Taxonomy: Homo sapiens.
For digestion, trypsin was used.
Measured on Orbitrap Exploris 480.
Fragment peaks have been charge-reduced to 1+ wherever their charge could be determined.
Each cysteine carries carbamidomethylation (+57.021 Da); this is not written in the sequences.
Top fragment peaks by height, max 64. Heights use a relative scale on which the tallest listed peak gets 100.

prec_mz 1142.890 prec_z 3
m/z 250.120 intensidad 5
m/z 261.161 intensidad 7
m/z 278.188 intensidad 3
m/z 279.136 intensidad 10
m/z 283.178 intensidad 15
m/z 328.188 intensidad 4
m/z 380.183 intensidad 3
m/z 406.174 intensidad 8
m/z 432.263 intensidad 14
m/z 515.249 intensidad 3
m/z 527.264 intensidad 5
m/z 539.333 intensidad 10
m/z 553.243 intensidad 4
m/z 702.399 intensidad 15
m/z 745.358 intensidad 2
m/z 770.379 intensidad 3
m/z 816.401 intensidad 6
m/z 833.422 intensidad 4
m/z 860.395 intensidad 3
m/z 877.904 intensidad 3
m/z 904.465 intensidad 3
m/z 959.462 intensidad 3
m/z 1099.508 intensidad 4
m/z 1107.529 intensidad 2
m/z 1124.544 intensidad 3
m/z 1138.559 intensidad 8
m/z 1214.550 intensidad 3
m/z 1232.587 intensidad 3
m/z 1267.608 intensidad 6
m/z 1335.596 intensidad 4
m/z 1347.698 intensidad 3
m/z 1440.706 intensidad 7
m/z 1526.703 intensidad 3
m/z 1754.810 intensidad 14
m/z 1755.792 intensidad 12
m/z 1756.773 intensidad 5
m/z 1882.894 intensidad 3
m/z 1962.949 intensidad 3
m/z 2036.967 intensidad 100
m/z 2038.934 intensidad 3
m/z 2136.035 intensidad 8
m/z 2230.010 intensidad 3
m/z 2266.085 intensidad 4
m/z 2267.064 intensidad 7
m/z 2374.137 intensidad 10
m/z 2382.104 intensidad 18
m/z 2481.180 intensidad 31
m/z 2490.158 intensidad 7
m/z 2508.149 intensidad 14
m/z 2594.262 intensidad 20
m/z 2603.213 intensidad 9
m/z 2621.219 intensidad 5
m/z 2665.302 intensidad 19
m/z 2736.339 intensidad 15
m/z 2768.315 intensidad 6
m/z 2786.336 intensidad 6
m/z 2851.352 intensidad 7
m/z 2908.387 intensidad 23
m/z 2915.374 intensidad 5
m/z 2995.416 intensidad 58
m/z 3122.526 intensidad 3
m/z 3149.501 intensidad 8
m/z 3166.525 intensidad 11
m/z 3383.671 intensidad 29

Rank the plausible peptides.
FLK[+43.0058]SGDAAIVDMVPGKPMCVESFSDYPPLGR (90%)

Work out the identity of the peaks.
ion	m/z
y18	2036.967
y28	2995.416
y22	2481.180
y27	2908.387
y23	2594.262
y24	2665.302
y21	2382.104
y25	2736.339
y6	702.399
internal PGK	283.178
y15	1754.810
b3	432.263
y29	3166.525
y5	539.333
y29-NH3	3149.501
y10	1138.559
y19	2136.035
y20	2267.064
y26	2851.352
b2	261.161
y11	1267.608
b8-NH3	816.401
internal IVD	328.188
b8	833.422
y22-NH3++	1232.587
y16	1882.894
y13	1526.703
y8	904.465
y15++	877.904
b7-NH3	745.358

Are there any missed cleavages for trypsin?
No, none.

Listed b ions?
b2, b3 and b8.

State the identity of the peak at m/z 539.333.
Peak at m/z 539.333, assigned y5: the last 5 residues (PPLGR), charge 1+.